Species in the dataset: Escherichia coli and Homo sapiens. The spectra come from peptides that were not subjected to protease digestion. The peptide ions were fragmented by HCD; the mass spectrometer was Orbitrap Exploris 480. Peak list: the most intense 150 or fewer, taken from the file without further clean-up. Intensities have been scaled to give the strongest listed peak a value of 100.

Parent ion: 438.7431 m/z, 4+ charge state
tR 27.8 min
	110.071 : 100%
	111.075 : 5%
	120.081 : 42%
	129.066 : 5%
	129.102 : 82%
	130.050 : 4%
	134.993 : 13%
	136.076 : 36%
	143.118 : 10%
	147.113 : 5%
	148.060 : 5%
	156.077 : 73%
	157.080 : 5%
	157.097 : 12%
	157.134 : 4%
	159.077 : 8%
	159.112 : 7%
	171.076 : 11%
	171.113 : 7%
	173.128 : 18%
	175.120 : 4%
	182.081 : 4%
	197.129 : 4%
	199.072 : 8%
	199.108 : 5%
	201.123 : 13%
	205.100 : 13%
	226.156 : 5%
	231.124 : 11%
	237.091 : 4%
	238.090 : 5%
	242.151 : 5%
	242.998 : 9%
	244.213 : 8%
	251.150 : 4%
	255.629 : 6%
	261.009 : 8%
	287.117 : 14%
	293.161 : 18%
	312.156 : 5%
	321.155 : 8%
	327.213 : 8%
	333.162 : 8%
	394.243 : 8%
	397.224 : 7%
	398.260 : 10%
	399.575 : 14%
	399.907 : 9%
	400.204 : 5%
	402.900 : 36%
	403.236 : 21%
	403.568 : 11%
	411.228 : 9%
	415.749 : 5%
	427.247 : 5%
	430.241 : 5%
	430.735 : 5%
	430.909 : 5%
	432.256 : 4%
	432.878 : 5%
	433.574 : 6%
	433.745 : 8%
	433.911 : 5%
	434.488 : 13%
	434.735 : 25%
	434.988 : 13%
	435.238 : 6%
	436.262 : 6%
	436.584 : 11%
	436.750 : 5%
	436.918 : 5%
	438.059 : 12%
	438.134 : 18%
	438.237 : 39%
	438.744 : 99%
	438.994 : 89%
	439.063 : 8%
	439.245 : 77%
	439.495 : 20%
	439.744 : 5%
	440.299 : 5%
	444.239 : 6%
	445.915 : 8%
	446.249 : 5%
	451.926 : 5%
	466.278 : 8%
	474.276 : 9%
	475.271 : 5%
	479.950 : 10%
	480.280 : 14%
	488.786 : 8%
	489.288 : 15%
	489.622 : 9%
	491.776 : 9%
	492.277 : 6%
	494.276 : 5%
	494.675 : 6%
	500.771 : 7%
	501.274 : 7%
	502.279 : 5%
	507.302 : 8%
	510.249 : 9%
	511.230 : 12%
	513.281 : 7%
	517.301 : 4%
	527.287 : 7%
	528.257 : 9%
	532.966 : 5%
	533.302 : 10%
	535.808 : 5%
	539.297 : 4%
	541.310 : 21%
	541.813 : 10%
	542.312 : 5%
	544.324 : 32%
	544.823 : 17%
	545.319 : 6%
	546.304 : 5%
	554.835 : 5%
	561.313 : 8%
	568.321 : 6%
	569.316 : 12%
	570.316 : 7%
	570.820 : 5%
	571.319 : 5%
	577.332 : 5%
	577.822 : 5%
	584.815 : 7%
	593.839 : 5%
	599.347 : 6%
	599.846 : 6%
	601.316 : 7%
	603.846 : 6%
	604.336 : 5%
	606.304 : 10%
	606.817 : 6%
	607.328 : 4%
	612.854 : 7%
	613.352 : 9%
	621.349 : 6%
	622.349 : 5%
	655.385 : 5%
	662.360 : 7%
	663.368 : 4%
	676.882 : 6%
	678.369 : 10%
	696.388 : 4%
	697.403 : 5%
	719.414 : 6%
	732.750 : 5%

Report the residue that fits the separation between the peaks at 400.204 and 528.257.
Peak-to-peak difference 128.053; matches glutamine (Q), residue mass 128.059.

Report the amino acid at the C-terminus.
The residue is histidine (H).

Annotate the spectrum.
- H immonium, 110.071
- parent++++, 438.744
- parent++++ isotope, 438.994
- parent++++ 2nd isotope, 439.245
- y1+, 156.077
- Y immonium, 136.076
- b9++, 544.324
- parent-NH3++++ isotope, 434.735
- parent++++ 3rd isotope, 439.495
- b9++ isotope, 544.823
- b12+++, 489.288
- y2+, 287.117
- b8++, 480.280
- parent-NH3++++ 2nd isotope, 434.988
- parent-NH3++++, 434.488
- y4-NH3+, 511.230
- y4-H2O+, 510.249
- b12+++ isotope, 489.622
- y4+, 528.257
- b10++ isotope, 613.352
- b3+, 327.213
- b5+, 561.313
- y5++, 333.162
- internal-KHQI, 507.302
- b10++, 612.854
- b10-H2O++, 603.846
- b11++, 676.882
- parent-NH3++++ 3rd isotope, 435.238
- y1+ isotope, 157.080
- y3+, 400.204
- b13+++, 532.966
- b10-NH3++, 604.336
- H immonium isotope, 111.075
- b9-NH3++, 535.808
- internal-GLA, 242.151
- b7++, 415.749

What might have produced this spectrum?
1. RGLAYLREKHQIMH (99%)

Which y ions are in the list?
y1, y2, y3, y4 and y5.

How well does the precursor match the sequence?
The m/z should be 438.7426 in theory, so the error is +1.1 ppm.

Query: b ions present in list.
b3, b5, b7, b8, b9, b10, b11, b12 and b13.